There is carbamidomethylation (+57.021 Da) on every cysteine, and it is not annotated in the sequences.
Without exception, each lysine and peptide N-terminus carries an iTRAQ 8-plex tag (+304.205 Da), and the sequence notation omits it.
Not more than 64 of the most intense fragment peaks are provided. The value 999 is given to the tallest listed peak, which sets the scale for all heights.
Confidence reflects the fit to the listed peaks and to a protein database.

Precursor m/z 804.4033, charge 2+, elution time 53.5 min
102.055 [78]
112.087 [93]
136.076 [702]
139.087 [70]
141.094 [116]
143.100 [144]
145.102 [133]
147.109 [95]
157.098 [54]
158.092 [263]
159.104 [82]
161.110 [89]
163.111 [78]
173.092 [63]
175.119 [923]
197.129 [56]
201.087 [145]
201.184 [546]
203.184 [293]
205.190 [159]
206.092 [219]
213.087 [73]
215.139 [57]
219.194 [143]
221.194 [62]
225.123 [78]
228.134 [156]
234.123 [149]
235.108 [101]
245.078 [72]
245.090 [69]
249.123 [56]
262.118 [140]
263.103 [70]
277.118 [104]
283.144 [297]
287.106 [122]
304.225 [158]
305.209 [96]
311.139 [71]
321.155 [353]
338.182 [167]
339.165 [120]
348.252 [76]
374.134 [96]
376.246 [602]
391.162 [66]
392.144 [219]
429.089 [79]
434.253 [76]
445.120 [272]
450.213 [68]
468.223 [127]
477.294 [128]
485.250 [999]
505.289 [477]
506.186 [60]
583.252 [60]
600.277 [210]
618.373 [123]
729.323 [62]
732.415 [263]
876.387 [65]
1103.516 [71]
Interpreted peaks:
y1+	175.119
y2+	338.182
y3+	485.250
y4+	600.277
y5+	729.323
y6+	876.387
y8+	1103.516
b1+	376.246
b2+	505.289
b3+	618.373
b4+	732.415
y1-NH3+	158.092
y2-NH3+	321.155
y3-NH3+	468.223
y4-NH3+	583.252
a1+	348.252
a2+	477.294
internal-LN	228.134
internal-NF-CO	234.123
internal-DF-CO	235.108
internal-ED	245.078
internal-FE-CO	249.123
internal-NF	262.118
internal-DF	263.103
internal-FE	277.118
internal-FY-CO	283.144
internal-FY	311.139
internal-FED-H2O	374.134
internal-NFE	391.162
internal-FED	392.144
internal-NFED	506.186
imm. E	102.055
imm. R-NH3	112.087
imm. Y	136.076
intact tag	305.209
Rank 1: AELNFEDFYR
Est. probability: 99%
Mods: only the fixed ones
Calculated mass: 1606.7934 Da
Precursor error: -0.9 ppm
Explained intensity: 67%
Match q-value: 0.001

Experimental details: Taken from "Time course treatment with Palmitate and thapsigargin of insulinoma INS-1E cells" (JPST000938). The sample under study is from Rattus rattus. Sample details: material: INS-1E insulinoma cells; strain: INS-1E. The protease used was trypsin. Acquisition details: instrument LTQ Orbitrap Velos, fragmentation HCD.